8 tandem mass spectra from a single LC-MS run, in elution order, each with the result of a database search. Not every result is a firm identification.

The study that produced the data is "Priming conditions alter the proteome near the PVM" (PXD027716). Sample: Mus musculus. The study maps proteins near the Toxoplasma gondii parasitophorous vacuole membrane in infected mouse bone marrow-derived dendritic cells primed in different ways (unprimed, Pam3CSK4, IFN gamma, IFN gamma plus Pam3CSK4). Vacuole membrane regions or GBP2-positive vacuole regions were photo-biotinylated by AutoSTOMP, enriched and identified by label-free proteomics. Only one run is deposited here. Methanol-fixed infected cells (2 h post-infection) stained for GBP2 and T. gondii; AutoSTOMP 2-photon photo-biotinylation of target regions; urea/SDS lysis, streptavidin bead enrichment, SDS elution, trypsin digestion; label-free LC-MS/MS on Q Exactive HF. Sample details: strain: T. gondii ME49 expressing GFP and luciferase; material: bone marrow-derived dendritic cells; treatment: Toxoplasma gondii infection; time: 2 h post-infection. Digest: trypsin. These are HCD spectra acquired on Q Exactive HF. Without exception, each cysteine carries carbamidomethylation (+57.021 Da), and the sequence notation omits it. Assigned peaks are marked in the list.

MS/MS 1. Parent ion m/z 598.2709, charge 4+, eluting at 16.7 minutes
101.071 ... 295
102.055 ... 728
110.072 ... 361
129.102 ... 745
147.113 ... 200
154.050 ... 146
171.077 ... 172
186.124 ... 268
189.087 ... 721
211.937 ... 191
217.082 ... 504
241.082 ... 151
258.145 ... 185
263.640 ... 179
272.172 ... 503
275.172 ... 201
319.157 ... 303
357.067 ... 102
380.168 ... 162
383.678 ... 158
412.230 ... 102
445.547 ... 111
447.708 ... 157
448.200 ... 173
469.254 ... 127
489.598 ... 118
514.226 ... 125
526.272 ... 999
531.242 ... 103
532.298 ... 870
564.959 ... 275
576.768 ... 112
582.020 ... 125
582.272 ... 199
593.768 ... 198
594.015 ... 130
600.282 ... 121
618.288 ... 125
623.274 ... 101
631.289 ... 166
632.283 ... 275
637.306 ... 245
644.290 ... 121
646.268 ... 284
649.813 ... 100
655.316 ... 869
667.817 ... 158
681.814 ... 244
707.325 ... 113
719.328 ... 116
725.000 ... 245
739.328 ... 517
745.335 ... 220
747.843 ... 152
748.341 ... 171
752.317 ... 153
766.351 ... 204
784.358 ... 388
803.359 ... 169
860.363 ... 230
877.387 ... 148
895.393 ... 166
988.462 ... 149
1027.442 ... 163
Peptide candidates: none found

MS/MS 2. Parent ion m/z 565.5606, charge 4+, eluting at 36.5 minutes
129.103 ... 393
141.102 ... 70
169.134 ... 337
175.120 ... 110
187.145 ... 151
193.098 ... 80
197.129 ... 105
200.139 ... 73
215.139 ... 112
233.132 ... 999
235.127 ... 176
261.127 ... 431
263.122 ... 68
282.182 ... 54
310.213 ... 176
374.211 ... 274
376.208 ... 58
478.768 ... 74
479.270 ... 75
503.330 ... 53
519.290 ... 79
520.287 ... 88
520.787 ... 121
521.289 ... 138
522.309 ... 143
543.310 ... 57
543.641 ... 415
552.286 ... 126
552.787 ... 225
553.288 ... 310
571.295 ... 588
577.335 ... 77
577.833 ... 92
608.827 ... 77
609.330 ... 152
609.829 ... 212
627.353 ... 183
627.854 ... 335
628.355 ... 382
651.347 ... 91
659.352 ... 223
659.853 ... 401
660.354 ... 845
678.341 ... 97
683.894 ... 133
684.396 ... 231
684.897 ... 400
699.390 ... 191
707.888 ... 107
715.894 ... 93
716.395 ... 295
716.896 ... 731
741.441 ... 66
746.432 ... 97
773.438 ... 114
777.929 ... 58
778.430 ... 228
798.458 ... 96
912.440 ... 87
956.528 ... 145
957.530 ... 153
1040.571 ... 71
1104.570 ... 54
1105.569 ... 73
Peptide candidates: no reliable match
Seems to contain ions of: M[Oxidation]LITIM[Oxidation]GTVKPNANR, 3+, precursor 564.30. Ions: 175.120 = y1, 261.127 = b2, 374.211 = b3, 571.295 = y5, 699.390 = y6, 798.458 = y7, 956.528 = y9

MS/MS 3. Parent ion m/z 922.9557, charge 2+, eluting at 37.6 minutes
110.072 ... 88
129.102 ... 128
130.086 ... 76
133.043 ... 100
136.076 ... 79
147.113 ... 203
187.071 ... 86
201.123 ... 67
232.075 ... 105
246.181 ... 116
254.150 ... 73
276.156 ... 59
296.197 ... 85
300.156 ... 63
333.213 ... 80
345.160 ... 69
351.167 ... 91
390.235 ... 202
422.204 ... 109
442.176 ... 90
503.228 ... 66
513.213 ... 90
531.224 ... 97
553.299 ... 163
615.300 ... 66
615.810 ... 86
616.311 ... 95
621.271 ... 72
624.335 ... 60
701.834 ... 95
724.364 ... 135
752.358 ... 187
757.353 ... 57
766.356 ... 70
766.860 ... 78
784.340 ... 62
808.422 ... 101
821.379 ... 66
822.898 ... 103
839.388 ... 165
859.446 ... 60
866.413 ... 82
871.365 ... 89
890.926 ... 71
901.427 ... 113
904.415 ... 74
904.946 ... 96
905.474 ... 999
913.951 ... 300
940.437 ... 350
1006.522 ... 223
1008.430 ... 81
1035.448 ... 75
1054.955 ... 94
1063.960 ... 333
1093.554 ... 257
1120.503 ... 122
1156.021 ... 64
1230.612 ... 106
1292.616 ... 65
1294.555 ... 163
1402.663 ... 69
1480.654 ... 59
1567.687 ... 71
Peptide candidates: no reliable match

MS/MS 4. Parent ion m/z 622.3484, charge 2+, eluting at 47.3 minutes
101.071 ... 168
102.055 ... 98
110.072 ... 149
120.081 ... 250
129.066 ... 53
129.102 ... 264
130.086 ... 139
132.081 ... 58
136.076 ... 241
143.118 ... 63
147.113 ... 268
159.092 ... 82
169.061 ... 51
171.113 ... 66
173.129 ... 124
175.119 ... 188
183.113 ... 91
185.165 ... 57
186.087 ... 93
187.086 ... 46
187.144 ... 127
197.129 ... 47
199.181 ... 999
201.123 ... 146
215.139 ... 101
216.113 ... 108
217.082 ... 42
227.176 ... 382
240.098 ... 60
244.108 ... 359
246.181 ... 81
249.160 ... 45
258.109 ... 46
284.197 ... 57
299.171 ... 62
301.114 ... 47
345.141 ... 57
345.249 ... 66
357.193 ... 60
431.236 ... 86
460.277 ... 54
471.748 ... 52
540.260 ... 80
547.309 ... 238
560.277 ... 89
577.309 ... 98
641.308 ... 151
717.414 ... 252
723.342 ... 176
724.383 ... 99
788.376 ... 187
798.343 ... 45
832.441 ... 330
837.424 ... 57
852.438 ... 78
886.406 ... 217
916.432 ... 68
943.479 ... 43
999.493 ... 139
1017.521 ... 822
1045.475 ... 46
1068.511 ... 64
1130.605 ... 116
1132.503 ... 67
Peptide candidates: no confident match
Seems to contain ions of: GWLYYEAGQR, 2+, precursor 621.80. Ions: 175.119 = y1, 244.108 = b2, 357.193 = b3, 431.236 = y4, 560.277 = y5, 723.342 = y6, 886.406 = y7, 999.493 = y8

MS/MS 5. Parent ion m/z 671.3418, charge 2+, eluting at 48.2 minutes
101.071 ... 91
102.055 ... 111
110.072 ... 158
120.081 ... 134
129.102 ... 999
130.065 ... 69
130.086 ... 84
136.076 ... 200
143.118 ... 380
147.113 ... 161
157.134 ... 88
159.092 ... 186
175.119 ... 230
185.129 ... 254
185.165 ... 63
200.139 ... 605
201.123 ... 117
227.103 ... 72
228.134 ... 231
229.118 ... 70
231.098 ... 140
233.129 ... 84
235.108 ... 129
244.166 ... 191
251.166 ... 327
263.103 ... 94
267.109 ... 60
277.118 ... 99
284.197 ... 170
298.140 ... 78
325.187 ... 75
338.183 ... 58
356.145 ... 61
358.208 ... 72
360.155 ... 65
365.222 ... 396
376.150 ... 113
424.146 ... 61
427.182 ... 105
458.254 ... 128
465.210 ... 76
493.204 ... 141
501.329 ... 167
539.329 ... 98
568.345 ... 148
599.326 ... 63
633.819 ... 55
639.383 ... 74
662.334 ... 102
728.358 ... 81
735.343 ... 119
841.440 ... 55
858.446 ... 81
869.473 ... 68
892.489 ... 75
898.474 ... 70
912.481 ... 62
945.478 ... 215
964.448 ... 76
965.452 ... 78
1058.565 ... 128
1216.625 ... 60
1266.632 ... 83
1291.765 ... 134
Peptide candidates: unidentified

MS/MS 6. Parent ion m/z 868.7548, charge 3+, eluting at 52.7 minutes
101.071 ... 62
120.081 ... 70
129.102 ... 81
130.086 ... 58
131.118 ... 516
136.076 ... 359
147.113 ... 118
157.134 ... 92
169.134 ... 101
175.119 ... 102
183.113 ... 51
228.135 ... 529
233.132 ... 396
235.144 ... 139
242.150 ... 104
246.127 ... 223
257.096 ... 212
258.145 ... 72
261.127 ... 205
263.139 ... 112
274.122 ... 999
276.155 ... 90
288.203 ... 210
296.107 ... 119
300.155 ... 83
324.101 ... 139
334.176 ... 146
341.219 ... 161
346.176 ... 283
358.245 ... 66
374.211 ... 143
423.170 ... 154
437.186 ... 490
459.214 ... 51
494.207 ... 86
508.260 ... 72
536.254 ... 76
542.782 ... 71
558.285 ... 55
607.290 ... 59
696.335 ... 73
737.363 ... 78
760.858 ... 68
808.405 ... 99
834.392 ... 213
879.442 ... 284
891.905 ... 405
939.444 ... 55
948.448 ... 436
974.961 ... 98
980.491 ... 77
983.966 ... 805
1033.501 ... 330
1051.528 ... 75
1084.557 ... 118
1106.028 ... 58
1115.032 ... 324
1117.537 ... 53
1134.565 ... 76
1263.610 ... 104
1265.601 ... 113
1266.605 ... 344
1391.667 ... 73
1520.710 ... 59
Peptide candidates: unidentified

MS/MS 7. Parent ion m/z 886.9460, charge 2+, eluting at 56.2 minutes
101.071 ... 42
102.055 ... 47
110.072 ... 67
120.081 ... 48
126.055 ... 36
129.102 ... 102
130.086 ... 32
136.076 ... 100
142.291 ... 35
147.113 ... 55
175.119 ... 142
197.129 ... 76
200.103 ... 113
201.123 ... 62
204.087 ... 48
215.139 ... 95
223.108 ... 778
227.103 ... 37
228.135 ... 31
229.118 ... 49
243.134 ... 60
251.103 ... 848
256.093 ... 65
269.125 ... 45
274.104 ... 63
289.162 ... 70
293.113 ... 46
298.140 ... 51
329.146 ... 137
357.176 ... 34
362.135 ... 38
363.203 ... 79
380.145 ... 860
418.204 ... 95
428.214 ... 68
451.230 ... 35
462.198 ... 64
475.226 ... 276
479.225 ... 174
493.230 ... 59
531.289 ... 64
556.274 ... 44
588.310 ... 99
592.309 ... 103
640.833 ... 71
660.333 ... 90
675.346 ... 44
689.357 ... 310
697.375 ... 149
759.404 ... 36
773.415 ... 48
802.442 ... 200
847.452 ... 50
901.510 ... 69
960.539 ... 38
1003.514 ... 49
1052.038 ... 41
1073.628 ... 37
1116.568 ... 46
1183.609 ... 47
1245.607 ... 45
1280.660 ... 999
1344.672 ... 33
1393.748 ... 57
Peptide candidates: unidentified

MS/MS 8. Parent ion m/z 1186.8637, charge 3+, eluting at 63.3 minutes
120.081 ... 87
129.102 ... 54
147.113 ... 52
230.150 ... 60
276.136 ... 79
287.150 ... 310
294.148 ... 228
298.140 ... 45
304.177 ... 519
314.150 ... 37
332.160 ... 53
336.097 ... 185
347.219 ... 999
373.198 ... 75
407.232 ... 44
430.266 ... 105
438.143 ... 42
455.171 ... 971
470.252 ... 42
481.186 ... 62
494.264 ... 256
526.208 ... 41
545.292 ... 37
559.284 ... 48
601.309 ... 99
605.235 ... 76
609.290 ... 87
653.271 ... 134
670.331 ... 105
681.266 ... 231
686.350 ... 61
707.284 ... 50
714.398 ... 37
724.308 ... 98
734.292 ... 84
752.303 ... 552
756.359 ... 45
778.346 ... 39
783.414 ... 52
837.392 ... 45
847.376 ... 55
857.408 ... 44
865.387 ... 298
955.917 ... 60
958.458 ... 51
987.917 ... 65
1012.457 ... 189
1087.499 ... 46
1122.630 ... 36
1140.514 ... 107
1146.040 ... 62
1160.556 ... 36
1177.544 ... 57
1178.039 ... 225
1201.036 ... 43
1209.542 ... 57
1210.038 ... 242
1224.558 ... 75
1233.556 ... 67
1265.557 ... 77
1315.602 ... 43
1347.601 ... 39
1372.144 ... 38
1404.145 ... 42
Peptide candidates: unassigned